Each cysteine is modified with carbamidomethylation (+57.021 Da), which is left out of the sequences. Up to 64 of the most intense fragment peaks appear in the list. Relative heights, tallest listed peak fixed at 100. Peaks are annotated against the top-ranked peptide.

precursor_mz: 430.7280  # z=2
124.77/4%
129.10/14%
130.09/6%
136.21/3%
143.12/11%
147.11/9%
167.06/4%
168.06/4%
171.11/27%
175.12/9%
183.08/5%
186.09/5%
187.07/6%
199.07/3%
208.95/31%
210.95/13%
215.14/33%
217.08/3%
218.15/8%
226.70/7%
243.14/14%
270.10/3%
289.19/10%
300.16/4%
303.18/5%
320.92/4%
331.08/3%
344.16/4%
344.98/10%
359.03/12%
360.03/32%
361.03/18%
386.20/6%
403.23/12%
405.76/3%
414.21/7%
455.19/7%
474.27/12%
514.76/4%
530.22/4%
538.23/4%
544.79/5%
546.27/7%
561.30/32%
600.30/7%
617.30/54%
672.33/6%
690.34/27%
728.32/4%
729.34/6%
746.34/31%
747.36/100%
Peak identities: 147.11: y1+, 218.15: y2+, 289.19: y3+, 403.23: y4+, 474.27: y5+, 561.30: y6+, 690.34: y7+, 747.36: y8+, 171.11: b2+, 300.16: b3+, 129.10: y1-H2O+, 130.09: y1-NH3+, 386.20: y4-NH3+, 672.33: y7-H2O+, 143.12: a2+, 186.09: int AN, 187.07: int GE, 199.07: int ES-H2O, 217.08: int ES, 344.16: int SANA
Assignment: LGESANAAK
Conf.: very high
Mods: none | Chemical formula: C35H61N11O14 | Precursor mass error: +1.7 ppm | Intensity explained: 46% | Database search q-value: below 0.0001 | Source protein: Sideroflexin-1 (SFXN1, Q9H9B4) | Protein positions: 215-223 | Residues the ladder does not order: none

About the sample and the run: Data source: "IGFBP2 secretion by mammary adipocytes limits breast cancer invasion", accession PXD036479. The sample is from Homo sapiens. Sample details: material: conditioned medium; extract: GFP-trap immunoprecipitation after DTBP cross-linking. Proteolysis: trypsin. The measurements used Q Exactive HF as the mass spectrometer and HCD for fragmentation.